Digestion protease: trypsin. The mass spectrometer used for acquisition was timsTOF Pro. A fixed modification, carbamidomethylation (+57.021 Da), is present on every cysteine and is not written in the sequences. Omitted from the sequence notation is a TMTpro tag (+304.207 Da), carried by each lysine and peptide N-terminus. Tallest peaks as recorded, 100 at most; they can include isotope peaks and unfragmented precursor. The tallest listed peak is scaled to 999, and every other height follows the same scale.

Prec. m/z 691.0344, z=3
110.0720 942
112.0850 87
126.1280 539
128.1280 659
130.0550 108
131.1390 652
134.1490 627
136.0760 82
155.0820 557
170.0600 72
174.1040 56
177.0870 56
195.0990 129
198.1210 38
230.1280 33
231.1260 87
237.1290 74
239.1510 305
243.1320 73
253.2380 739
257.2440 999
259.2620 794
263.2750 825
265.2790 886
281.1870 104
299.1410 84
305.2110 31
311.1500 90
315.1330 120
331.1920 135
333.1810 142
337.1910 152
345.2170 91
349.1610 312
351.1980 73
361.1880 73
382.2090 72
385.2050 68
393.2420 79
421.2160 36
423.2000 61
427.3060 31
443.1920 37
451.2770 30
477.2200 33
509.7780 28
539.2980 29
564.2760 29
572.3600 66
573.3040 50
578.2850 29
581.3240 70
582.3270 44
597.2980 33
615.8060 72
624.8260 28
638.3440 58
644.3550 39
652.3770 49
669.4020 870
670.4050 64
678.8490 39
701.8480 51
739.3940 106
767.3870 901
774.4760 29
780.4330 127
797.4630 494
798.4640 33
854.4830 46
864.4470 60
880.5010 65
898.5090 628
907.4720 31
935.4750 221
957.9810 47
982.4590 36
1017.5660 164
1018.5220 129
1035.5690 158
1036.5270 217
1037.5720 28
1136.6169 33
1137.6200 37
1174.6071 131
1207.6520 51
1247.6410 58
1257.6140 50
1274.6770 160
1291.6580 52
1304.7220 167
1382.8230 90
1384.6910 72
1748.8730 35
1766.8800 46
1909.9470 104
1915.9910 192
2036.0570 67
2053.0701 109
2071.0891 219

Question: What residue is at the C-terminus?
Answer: R (arginine).

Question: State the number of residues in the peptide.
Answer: Number of residues: 16.

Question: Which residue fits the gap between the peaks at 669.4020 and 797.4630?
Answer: It works out to 128.0610, which fits glutamine (Q) (residue mass 128.0586).

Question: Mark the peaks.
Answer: y6 = 669.4020, y7 = 797.4630, y8 = 898.5090, y9 = 1035.5690, y10 = 1136.6169, y11 = 1207.6520, b2 = 581.3240, b3 = 638.3440, b4 = 767.3870, b5 = 864.4470, b6 = 935.4750, b7 = 1036.5270, b10^2 = 701.8480, y6-NH3 = 652.3770, y7-NH3 = 780.4330, y8-H2O = 880.5010, y9-H2O = 1017.5660, y9-NH3^2 = 509.7780, b7-H2O = 1018.5220, b8-H2O^2 = 578.2850, b10-H2O = 1384.6910, b14-NH3 = 1766.8800, a4 = 739.3940, p = 2071.0891, internal QPGV = 382.2090, H immonium = 110.0720, reporter = 126.1280, reporter = 128.1280, reporter = 131.1390, reporter = 134.1490, b2 isotope = 582.3270, y6 isotope = 670.4050, y7 isotope = 798.4640, y10 isotope = 1137.6200

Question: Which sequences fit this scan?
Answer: FEGEPATHTQPGVQLR
Probability correct: 99%
Competing matches: none

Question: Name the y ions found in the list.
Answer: y6, y7, y8, y9, y10 and y11.

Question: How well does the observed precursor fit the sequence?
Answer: Computed m/z 691.0346, giving -0.3 ppm error.

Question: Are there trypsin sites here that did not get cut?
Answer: Zero.

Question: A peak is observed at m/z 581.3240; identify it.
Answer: m/z 581.3240 is b2: the first 2 residues (FE), charge 1+.